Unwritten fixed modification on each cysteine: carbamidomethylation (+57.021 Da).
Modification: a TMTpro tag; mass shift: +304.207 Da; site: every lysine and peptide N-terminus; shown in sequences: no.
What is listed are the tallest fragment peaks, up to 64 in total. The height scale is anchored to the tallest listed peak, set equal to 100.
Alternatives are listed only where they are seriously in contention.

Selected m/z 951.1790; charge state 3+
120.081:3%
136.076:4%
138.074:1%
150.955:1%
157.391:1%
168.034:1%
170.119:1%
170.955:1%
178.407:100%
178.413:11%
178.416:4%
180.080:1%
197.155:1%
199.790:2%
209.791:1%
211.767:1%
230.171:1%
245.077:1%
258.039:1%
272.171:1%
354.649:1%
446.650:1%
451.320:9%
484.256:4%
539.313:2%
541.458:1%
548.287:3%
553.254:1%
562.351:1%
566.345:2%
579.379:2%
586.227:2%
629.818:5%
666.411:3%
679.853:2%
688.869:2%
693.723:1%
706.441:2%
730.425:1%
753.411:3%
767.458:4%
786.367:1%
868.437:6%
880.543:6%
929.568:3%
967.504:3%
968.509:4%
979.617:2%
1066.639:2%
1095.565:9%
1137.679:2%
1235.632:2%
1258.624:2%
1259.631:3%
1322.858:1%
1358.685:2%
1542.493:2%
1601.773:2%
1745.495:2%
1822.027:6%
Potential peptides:
#1 YAVDDVQYVDEIASVLTSQK (0.99)
Formula: C115[13C]14H205N25[15N]4O42 | Monoisotopic mass: 2850.5148 Da | Explained intensity: 26% | Bonds covered: 15 of 19 | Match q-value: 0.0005 | Measured neutral mass: 2850.515 Da
Fragment matches: 451.320 [y1] | 579.379 [y2] | 666.411 [y3] | 767.458 [y4] | 880.543 [y5] | 979.617 [y6] | 1066.639 [y7] | 1137.679 [y8] | 539.313 [b2] | 753.411 [b4] | 868.437 [b5] | 967.504 [b6] | 1095.565 [b7] | 1258.624 [b8] | 1601.773 [b11] | 562.351 [y2-NH3] | 136.076 [imm Y] | 1259.631 [b8 13C]

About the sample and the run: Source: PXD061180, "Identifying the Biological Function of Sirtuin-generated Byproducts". Biological source: Homo sapiens. The sample: strain: HCT116; material: cell lysate; extract: soluble fraction after 48-58 °C heat gradient; multiplexed treatments: water control, O-acetyl-ADP-ribose, ADP-ribose, nicotinamide, NAD, AMP (1 mM each). Digest: trypsin. MS instrument: Orbitrap Fusion Lumos | fragmentation: HCD.